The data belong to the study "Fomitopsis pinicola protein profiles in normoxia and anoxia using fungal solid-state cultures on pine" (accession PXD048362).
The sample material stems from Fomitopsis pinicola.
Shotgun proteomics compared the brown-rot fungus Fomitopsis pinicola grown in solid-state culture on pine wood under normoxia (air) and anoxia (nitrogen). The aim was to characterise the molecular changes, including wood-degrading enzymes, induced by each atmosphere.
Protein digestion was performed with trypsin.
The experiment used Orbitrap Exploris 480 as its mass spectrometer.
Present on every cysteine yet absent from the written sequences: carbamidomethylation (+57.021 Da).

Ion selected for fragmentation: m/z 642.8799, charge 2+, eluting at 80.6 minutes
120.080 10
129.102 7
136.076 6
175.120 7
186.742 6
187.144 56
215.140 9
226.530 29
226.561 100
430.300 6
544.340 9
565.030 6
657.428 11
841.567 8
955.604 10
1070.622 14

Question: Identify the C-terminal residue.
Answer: Lysine (K).

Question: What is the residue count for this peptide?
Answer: 12 residues in total.

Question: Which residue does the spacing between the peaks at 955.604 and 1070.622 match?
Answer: The gap amounts to 115.018; the matching residue is aspartate (D) at residue mass 115.027.

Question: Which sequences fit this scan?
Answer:
1. TLDNALLNLGLK: 99%

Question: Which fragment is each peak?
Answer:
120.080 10 none
129.102 7 y1-H2O
136.076 6 none
175.120 7 none
186.742 6 none
187.144 56 a2
215.140 9 b2
226.530 29 none
226.561 100 none
430.300 6 y4
544.340 9 y5
565.030 6 none
657.428 11 y6
841.567 8 y8
955.604 10 y9
1070.622 14 y10

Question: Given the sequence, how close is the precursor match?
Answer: +0.3 ppm, based on a calculated m/z of 642.8797.

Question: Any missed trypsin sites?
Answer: None were missed.